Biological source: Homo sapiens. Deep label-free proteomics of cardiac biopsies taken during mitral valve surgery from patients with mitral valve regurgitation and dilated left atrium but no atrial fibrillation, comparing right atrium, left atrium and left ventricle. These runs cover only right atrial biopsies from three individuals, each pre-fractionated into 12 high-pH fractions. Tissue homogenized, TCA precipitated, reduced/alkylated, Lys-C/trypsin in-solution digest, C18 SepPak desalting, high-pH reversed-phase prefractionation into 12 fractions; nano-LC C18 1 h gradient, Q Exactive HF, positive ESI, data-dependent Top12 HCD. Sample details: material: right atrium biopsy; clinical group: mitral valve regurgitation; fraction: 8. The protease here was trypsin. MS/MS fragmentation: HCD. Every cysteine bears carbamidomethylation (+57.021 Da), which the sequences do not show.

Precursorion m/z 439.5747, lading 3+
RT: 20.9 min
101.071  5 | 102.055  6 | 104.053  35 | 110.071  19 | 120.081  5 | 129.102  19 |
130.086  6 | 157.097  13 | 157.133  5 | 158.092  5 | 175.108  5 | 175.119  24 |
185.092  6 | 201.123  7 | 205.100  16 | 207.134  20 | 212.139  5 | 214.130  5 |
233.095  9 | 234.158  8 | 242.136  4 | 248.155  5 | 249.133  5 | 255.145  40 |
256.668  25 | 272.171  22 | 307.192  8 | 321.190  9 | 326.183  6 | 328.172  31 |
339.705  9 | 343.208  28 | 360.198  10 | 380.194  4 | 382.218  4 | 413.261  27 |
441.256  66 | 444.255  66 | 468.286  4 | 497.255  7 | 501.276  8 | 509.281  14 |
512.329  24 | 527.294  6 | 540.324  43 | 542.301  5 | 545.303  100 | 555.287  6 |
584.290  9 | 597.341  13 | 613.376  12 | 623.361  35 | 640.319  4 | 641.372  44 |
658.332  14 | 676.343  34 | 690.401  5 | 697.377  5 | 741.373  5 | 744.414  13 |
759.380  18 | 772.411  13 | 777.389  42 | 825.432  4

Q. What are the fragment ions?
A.
- imm M, 104.053
- y1-NH3, 158.092
- y1, 175.119
- VT internal, 201.123
- TM-CO internal, 205.100
- b2, 214.130
- TM internal, 233.095
- y2-NH3, 255.145
- y2, 272.171
- b6(2+), 321.190
- y3-NH3, 326.183
- b3, 328.172
- y3, 343.208
- y7-H2O(2+), 380.194
- a4, 413.261
- b4, 441.256
- y4, 444.255
- a5, 512.329
- y5-H2O, 527.294
- b5, 540.324
- y5, 545.303
- a6, 613.376
- b6-H2O, 623.361
- b6, 641.372
- y6-H2O, 658.332
- y6, 676.343
- a7, 744.414
- y7-H2O, 759.380
- b7, 772.411
- y7, 777.389

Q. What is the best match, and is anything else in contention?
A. GRNLVTMTTAPR, 99%